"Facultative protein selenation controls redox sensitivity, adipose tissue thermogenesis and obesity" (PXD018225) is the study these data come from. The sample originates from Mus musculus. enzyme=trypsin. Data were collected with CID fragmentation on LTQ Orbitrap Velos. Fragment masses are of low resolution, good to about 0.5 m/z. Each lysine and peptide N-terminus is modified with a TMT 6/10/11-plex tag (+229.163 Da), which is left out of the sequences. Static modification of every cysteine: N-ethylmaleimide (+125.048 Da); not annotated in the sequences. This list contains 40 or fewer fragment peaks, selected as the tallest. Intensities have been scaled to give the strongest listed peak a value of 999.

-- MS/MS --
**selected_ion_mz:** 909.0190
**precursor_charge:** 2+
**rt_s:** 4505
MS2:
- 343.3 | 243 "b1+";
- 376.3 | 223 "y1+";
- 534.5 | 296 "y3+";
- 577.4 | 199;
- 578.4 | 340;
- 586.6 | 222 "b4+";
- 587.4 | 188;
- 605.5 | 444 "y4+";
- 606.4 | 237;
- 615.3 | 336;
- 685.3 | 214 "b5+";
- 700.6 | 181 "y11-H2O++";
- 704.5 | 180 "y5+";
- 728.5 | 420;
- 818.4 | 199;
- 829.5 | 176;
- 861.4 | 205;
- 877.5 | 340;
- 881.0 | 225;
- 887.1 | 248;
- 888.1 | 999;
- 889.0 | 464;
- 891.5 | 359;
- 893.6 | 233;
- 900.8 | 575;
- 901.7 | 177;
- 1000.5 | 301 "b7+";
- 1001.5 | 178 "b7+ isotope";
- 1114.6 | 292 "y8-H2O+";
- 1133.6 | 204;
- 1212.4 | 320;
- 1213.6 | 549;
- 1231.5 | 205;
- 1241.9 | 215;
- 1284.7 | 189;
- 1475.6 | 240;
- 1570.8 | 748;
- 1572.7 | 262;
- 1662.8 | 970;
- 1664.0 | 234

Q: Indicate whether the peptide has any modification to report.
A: No.

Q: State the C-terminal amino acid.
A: That is lysine (K).

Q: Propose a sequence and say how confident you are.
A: LGGEVSCLVAGTK (0.99)